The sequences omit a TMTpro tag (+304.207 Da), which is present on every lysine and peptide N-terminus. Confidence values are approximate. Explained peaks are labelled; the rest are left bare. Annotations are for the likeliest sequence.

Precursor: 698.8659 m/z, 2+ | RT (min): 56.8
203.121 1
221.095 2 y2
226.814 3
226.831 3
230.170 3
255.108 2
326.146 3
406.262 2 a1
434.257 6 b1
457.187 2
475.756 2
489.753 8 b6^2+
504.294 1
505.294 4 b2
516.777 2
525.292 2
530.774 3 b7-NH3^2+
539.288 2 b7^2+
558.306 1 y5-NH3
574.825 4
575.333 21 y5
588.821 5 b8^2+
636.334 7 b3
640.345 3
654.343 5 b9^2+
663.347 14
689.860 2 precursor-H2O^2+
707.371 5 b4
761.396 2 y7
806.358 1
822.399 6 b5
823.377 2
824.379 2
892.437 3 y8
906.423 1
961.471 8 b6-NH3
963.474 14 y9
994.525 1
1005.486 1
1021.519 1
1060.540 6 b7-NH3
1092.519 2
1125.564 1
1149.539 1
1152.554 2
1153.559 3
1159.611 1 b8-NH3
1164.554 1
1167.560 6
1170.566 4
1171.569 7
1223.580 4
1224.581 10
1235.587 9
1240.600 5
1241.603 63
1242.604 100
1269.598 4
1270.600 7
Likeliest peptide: EAMADRVVMA
Confidence: 0.99
Other contenders: none in contention
Formula: C52[13C]7H102N14[15N]2O18S2 | Calculated mass: 1395.7175 Da | Precursor error: -0.2 ppm | Explained intensity: 28% | Bond coverage: 9 of 9

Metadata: The protein sample was treated with trypsin for digestion. Data were collected on Orbitrap Fusion Lumos.